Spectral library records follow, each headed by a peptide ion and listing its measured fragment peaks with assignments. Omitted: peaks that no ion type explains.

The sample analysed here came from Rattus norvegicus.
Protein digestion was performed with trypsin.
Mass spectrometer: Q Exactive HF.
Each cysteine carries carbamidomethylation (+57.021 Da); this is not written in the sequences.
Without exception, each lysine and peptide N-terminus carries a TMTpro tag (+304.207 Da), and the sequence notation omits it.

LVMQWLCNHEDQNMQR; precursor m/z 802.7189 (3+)
110.071	621	Imm-H
159.092	700	Imm-W
175.119	206	y1+
305.214	222	whole tag
418.299	504	b1+
517.367	504	b2+
676.320	468	y5+
776.466	999	b4+
791.346	364	y6+
920.389	512	y7+
962.546	279	b5+
1057.448	430	y8+
1171.490	307	y9+
1314.495	256	y10-NH3+
1331.522	593	y10+
1444.610	432	y11+
1630.687	199	y12+
Confidence in the match: high, 99%

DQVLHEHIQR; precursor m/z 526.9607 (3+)
110.071	781	Imm-H
175.119	191	y1+
249.098	57	internal-HE-H2O
267.109	112	internal-HE
286.151	43	y2-NH3+
303.178	98	y2+
380.193	59	internal-LHE
416.261	140	y3+
420.241	221	b1+
517.253	46	internal-LHEH
520.306	61	a2+
536.294	56	y4-NH3+
548.300	674	b2+
553.320	554	y4+
619.373	157	a3+
647.368	598	b3+
664.353	51	y5-H2O+
682.363	609	y5+
732.458	49	a4+
760.452	423	b4+
802.394	68	y6-NH3+
819.422	999	y6+
869.516	43	a5+
897.512	103	b5+
932.505	427	y7+
1026.553	104	b6+
1031.574	114	y8+
1135.618	49	a7+
1142.608	65	y9-NH3+
1159.633	71	y9+
1163.613	89	b7+
1578.866	245	prec+
Confidence in the match: high, 99%